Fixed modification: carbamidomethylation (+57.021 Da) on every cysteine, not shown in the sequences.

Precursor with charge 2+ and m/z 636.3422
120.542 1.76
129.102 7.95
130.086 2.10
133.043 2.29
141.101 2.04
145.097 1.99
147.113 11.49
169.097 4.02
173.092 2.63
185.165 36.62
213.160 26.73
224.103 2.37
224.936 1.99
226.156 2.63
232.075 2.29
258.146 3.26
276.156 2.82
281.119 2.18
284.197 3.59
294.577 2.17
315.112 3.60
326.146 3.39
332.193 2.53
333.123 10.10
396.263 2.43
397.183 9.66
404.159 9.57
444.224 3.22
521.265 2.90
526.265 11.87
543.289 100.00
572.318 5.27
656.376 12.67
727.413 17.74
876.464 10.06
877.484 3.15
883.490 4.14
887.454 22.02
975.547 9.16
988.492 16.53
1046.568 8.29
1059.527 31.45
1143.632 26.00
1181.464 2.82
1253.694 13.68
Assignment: LVATCAIPNNAK
Reliability: high, 99%
Mods: only the fixed ones
Elemental formula: C54H94N16O17S
Calculated monoisotopic mass: 1270.6704 Da
Precursor error: -0.4 ppm
Explained intensity: 76%
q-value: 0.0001
Source protein: Gem-associated protein 5-like (LOC113507272, A0A7E5WYK4)
Position in protein: 409-420
Species: Trichoplusia ni
Fragment annotation: y1-H2O = 129.102, y1-NH3 = 130.086, immonium C(cam) = 133.043, internal AT-CO = 145.097, y1 = 147.113, internal AT = 173.092, a2 = 185.165, b2 = 213.160, internal CA = 232.075, b3 = 284.197, internal ATC-H2O = 315.112, internal PNN = 326.146, y3 = 332.193, internal ATC = 333.123, internal PNNA = 397.183, internal ATCA = 404.159, y8²⁺ = 444.224, y10-H2O²⁺ = 521.265, y5-NH3 = 526.265, y5 = 543.289, y6 = 656.376, y7 = 727.413, y8 = 887.454, y9 = 988.492, y10 = 1059.527

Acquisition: Species listed for the study: Spodoptera frugiperda and Trichoplusia ni. Cleaved with trypsin. Where isotope peaks gave a fragment's charge, it was converted to its singly charged m/z.